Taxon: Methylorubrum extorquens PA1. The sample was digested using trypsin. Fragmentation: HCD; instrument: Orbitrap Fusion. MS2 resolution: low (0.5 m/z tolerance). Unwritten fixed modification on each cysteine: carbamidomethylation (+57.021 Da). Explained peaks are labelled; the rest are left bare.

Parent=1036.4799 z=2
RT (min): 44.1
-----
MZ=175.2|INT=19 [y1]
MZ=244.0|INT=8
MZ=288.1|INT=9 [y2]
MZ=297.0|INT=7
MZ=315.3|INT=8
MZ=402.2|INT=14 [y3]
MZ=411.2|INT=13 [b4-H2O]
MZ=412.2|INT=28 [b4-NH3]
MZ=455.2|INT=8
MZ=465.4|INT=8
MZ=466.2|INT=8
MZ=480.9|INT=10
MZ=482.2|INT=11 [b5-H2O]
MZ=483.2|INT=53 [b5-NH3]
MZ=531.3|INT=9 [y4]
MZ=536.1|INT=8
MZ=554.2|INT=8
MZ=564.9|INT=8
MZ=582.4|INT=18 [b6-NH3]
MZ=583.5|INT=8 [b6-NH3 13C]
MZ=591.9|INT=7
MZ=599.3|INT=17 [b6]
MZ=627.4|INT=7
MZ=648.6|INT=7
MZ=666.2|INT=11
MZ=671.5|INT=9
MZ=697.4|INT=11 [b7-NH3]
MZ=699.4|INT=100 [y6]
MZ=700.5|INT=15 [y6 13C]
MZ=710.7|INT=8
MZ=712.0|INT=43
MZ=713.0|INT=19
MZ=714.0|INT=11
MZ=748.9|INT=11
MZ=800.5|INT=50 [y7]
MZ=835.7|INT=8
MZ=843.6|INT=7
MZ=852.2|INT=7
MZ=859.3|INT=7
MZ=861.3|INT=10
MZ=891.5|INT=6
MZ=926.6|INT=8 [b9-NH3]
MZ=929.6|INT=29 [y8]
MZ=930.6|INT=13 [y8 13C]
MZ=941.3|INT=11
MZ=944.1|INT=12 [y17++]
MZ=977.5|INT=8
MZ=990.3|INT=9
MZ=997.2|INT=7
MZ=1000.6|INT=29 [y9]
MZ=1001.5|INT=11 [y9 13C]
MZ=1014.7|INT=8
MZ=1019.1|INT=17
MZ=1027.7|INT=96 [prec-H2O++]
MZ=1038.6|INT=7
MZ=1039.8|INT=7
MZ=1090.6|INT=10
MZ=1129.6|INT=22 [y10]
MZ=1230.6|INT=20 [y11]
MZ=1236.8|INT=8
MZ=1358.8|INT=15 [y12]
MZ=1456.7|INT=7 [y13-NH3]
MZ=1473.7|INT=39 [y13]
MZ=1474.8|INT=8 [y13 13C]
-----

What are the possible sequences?
QGQDAVDQTEAETPAENLR
Confidence: high, 99%
Alternatives: none in contention

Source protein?
SclB protein (KEC54_04875, A0AAX3WHU6), residues 63 to 81 (not unique: other genes encoding it, 2).

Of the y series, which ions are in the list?
y1, y2, y3, y4, y6, y7, y8, y9, y10, y11, y12, y13 and y17.

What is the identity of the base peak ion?
The ion observed at m/z 699.4 is y6. It represents the last 6 residues (PAENLR), charge 1+.

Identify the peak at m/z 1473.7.
m/z 1473.7 is due to y13, that is, the last 13 residues (DQTEAETPAENLR), charge 1+.